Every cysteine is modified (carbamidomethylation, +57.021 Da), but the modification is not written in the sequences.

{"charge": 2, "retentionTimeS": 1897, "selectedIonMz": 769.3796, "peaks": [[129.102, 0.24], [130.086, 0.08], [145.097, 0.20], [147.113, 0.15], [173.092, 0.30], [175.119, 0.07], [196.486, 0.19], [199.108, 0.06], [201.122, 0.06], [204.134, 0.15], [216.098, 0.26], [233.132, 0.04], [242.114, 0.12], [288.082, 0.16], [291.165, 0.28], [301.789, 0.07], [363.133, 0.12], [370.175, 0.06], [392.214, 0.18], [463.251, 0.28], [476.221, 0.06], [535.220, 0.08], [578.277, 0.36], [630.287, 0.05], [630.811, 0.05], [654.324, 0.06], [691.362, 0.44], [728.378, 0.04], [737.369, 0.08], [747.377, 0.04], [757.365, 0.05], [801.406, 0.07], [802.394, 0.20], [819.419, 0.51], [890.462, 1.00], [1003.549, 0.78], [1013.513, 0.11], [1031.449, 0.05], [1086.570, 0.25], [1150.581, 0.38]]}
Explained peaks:
890.46 y9
1003.55 y10
819.42 y8
691.36 y7
1150.58 y11
578.28 y6
173.09 b2
291.17 y3
463.25 y5
216.10 internal-SQ
129.10 y1-H2O
802.39 y8-NH3
145.10 a2
392.21 y4
147.11 y1
204.13 y2
363.13 internal-SQM[Oxidation]
242.11 b3-H2O
535.22 b5
130.09 y1-NH3
801.41 y8-H2O
370.18 b4-H2O
630.81 y12-H2O^2
630.29 b6-H2O
Ranked matches:
1. TASQM[Oxidation]LAQLDATSGK, firm, 99%
Chemical formula: C62H108N18O25S
Error: -0.5 ppm
Share of listed intensity explained: 82%
Bonds covered: 12 of 14
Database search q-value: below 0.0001
Source protein: 1-phosphatidylinositol 4-kinase (SMACR_02169, A0A8S8ZXL9)
Order not shown by the fragments: T1-A2, S3-Q4

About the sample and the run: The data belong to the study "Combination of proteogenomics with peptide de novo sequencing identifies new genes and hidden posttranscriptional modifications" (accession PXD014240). Species: Sordaria macrospora. Conditions of this sample: strain: R19027 (wild type); genotype: wild type; genome: PRJNA391581; material: mycelium; time: 7 days; medium: BMM liquid medium; method: trypsin digestion, pH 8. Protein cleavage by trypsin.